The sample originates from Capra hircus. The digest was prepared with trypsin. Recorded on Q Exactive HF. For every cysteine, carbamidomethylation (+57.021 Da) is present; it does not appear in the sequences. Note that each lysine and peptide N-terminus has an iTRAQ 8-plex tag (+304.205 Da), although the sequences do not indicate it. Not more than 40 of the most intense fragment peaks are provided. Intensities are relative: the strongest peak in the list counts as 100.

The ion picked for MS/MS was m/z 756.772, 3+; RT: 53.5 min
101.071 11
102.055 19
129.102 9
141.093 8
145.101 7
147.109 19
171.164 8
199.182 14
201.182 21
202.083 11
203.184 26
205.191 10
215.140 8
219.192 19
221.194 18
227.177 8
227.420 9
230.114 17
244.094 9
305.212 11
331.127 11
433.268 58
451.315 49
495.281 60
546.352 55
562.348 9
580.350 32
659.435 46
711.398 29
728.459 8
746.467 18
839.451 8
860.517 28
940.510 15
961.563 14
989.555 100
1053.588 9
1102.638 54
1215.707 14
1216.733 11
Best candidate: QLLSNELLLTQMEK 99%
Formula: C86[13C]14H174N24[15N]2O30S; Calculated monoisotopic mass: 2267.3020 Da; Explained intensity: 71%; Measured neutral mass: 2267.294 Da
Peaks accounted for: 989.555 is b6, 433.268 is b1, 546.352 is b2, 1102.638 is b7, 451.315 is y1, 659.435 is b3, 580.350 is y2, 711.398 is y3, 860.517 is b5, 102.055 is imm(E), 746.467 is b4, 230.114 is internal TQ, 940.510 is y5, 1215.707 is b8, 961.563 is a6, 101.071 is imm(Q), 202.083 is internal SN, 305.212 is tag ion, 244.094 is internal NE, 562.348 is y2-H2O, 1053.588 is y6, 728.459 is b4-H2O, 839.451 is y4, 215.140 is internal LT